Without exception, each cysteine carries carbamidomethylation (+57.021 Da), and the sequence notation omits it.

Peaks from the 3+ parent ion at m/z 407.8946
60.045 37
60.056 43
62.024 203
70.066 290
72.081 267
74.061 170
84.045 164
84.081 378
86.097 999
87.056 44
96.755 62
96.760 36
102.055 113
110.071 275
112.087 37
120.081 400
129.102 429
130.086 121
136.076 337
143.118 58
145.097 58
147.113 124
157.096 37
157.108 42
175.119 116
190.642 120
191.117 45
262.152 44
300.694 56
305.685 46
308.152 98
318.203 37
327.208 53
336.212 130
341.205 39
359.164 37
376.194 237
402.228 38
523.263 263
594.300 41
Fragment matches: {"175.119": "y1 +R", "262.152": "y2 +S", "376.194": "y3 +N", "523.263": "y4 +F", "594.300": "y5 +A", "157.108": "y1-H2O", "359.164": "y3-NH3", "190.642": "b3-H2O²⁺", "305.685": "b5-H2O²⁺", "341.205": "b6-H2O²⁺", "60.045": "imm. S", "74.061": "imm. T", "84.045": "imm. E-H2O", "84.081": "imm. K-NH3", "86.097": "imm. L/I", "87.056": "imm. N", "102.055": "imm. E", "112.087": "imm. R-NH3", "120.081": "imm. F"}
Candidate: RKLETAFNSR
Probability correct: 0.99
Modified residues: none
Formula: C52H88N18O16
Theoretical neutral mass: 1220.6626 Da
Precursor mass error: -0.5 ppm
Bond coverage: 5 of 9
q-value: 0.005
From protein: Peptidase M3A/M3B catalytic domain-containing protein (TRIADDRAFT_22587, B3RQH1)
Position in protein: 223-232
Stretches of unproven order: R1-T5

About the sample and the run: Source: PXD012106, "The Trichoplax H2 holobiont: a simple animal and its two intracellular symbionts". Derived from Trichoplax sp. H2. The sample: material: whole animals. Proteins were subjected to digestion with trypsin. Measured on Q Exactive (HCD).